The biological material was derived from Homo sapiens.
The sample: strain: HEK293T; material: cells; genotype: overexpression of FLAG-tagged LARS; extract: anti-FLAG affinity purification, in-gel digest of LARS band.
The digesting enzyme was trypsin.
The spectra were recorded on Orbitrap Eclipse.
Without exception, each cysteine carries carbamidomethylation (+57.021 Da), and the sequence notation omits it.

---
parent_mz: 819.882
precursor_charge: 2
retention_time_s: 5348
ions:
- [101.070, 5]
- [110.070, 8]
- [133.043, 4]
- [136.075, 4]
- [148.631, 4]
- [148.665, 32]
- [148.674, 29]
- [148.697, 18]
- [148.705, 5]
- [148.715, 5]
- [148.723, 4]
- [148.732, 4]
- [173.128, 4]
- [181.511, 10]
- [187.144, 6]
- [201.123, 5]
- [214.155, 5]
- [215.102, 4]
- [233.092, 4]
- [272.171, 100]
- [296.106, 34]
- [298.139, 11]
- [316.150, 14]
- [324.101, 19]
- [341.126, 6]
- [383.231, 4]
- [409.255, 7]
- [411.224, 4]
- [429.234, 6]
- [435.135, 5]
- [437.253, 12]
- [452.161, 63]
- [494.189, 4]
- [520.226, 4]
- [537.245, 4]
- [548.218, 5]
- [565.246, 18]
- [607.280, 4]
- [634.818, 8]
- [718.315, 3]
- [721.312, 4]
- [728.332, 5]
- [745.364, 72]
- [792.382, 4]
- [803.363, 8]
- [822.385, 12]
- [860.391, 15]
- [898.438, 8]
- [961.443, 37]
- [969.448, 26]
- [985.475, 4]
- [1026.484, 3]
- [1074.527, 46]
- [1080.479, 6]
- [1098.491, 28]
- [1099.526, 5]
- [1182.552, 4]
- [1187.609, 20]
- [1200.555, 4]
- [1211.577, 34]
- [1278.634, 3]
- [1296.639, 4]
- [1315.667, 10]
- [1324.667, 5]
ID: CYQILTDPNFDPR
Match confidence: secure, 99%
Monoisotopic mass: 1637.7508 Da
Intensity explained: 54%
Bond coverage: 7 of 12
Source protein: Importin-8 (IPO8, O15397)
Location: 416-428
Measured neutral mass: 1637.749 Da
Interpreted peaks: y2 = 272.171 | y6 = 745.364 | b3 = 452.161 | y9 = 1074.527 | y8 = 961.443 | a2 = 296.106 | y10 = 1187.609 | b2 = 324.101 | b4 = 565.246 | y7 = 860.391 | y11 = 1315.667 | imm Q = 101.070 | b4-NH3 = 548.218 | b3-NH3 = 435.135 | y6-NH3 = 728.332 | imm Y = 136.075 | a1 = 133.043